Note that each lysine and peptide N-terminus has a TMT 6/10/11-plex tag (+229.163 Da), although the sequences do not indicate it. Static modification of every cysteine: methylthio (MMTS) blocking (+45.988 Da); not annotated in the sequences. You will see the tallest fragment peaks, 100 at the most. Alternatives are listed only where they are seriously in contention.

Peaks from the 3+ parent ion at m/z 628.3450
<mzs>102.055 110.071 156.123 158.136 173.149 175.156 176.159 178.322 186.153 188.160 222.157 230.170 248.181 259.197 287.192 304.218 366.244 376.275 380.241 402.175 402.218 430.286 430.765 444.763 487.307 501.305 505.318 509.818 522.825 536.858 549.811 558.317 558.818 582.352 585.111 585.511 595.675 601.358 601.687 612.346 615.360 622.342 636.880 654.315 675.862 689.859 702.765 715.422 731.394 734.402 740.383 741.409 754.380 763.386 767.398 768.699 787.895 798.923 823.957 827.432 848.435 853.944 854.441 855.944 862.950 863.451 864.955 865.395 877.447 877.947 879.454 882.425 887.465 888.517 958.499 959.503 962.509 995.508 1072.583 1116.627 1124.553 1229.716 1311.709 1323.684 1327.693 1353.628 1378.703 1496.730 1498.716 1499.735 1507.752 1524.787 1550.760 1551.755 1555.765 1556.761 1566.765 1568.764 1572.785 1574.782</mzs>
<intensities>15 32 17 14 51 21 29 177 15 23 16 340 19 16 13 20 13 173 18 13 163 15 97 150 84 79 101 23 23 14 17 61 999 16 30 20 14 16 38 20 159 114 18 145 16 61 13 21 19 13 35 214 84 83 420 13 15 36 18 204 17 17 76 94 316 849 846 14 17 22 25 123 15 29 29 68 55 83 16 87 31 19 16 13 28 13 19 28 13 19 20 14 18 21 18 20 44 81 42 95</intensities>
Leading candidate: GDKELDLCEK (almost certain, 99%)
Mods: only the fixed ones | Mass error: -0.9 ppm | Matched intensity: 48% | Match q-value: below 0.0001 | Protein: Titin (Ttn, A2ASS6) | Location: 30873-30882 | Taxon: Mus musculus
Ions assigned:
mz,ion
102.055,Imm-E
230.170,intact tag
259.197,a1
287.192,b1
376.275,y1
380.241,b3++
402.218,b2
444.763,b4++
487.307,y2-H2O
501.305,b5++
505.318,y2
549.811,b6-H2O++
558.818,b6++
615.360,b7++
622.342,p-H2O+++
654.315,y3
689.859,b8++
715.422,DKEL internal
741.409,y8++
754.380,b9++
767.398,y4
798.923,y9++
865.395,y5-NH3
882.425,y5
888.517,b4
995.508,y6
1116.627,b6
1124.553,y7
1229.716,b7
1378.703,b8
1507.752,b9

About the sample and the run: Sample: Mus musculus. Recorded for this sample: strain: C57BL/6J; material: quadriceps muscle; extract: TiO2 phosphopeptide enrichment (acetyl-lysine flow-through); sex: female; mixed groups: young, aged, aged + Corylin, pooled reference. Digested with trypsin. Recorded on Orbitrap Fusion Lumos.